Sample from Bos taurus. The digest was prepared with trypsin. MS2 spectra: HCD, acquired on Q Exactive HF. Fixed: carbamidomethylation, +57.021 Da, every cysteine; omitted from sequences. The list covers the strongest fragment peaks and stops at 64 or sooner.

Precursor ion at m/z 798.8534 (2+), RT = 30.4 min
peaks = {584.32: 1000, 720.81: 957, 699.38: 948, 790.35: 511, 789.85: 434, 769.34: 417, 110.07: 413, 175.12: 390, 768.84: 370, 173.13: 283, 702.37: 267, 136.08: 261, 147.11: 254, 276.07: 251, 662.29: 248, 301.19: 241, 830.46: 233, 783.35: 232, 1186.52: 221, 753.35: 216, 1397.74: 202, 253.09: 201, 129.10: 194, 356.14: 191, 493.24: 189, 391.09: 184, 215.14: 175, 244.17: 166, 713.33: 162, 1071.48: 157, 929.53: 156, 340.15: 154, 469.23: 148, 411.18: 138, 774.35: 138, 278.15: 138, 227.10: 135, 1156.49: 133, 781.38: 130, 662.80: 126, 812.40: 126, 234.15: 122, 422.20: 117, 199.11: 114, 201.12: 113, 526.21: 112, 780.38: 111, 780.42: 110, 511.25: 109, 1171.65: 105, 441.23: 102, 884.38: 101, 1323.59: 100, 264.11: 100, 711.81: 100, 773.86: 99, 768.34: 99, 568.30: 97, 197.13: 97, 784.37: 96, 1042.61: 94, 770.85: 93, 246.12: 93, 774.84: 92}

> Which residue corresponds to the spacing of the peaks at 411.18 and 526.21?
The difference is 115.03, which corresponds to aspartate (D), residue mass 115.03.

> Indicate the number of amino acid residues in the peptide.
The peptide has 13 residues.

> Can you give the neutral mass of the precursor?
Evaluating 2 × (m/z − 1.00728) gives 1595.692 Da.

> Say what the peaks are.
147.11 = y1 +K, 278.15 = y2 +M, 713.33 = y6, 812.40 = y7 +V, 1071.48 = y9 +MQ, 1186.52 = y10 +D, 1323.59 = y11 +H, 662.29 = y11²⁺, 411.18 = b3 +SWH, 526.21 = b4 +D, 884.38 = b7 +MQV, 1156.49 = b10 +SNA, 129.10 = y1-H2O, 246.12 = a2, 789.85 = parent-H2O²⁺, 790.35 = parent-NH3²⁺, 110.07 = immonium H, 136.08 = immonium Y

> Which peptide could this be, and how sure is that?
SWHDMQVSNAYMK
Match confidence: 99%